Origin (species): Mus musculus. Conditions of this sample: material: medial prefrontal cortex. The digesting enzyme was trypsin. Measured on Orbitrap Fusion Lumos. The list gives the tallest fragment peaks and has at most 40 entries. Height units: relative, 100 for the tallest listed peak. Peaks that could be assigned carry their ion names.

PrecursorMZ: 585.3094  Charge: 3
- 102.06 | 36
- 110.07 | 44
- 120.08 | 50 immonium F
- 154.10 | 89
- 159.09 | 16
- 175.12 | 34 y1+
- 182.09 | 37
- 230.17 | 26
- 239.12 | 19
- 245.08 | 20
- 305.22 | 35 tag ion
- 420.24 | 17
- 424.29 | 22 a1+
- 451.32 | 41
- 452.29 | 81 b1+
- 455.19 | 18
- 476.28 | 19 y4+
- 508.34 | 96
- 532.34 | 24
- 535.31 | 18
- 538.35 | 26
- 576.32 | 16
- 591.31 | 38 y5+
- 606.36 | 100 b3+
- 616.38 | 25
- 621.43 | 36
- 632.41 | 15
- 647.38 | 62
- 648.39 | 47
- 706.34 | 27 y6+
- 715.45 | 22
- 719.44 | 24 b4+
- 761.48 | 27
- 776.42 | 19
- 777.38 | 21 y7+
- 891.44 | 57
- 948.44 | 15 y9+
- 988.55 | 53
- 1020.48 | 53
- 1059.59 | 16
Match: [TMTpro]-FPGLSGNADDTLSR - 99%
Theoretical neutral mass: 1752.8967 Da; Error: +5.5 ppm; Bonds covered: 9 of 13; Protein match: Prickle-like protein 1 (Prickle1, Q3U5C7); Protein's organism: Mus musculus